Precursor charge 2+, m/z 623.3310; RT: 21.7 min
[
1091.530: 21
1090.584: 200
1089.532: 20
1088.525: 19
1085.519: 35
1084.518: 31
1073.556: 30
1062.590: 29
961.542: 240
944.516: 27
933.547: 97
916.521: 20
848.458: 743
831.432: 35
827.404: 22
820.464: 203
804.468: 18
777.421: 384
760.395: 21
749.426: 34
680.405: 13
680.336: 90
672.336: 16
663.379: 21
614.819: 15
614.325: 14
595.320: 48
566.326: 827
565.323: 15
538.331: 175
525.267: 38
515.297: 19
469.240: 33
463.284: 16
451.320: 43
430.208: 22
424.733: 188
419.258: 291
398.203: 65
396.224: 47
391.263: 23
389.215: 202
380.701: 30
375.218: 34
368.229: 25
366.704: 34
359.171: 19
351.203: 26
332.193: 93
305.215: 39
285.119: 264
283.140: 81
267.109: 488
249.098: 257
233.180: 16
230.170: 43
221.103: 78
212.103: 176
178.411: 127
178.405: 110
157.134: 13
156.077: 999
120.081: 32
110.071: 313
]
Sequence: (+304.21)-NFPNAIEH (confidence 0.99)
PTMs: a TMTpro tag on the N-terminus; Elemental formula: C50[13C]7H85N13[15N]2O16; Share of listed intensity explained: 79%; Bond coverage: 7 of 7; Termini: one end was not made by the enzyme; Stretches of unproven order: none
Explained peaks: 110.071 imm H, 120.081 imm F, 156.077 y1+, 212.103 int PN, 267.109 y2-H2O+, 283.140 y5-H2O++, 285.119 y2+, 305.215 intact tag, 359.171 int FPN, 391.263 a1+, 396.224 int PNAI, 398.203 y3+, 419.258 b1+, 430.208 int FPNA, 469.240 y4+, 525.267 int PNAIE, 538.331 a2+, 566.326 b2+, 614.325 precursor-H2O++, 614.819 precursor-NH3++, 663.379 b3+, 680.336 y6+, 749.426 a4+, 760.395 b4-NH3+, 777.421 b4+, 820.464 a5+, 827.404 y7+, 831.432 b5-NH3+, 848.458 b5+, 933.547 a6+, 944.516 b6-NH3+, 961.542 b6+, 1062.590 a7+, 1073.556 b7-NH3+, 1090.584 b7+

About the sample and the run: Species of origin: Homo sapiens. The sample: strain: HCT116; material: cell lysate; extract: soluble fraction after 48-58 °C heat gradient; multiplexed treatments: water control, O-acetyl-ADP-ribose, ADP-ribose, nicotinamide, NAD, AMP (1 mM each). The protease used was trypsin. Measured on Orbitrap Fusion Lumos (HCD).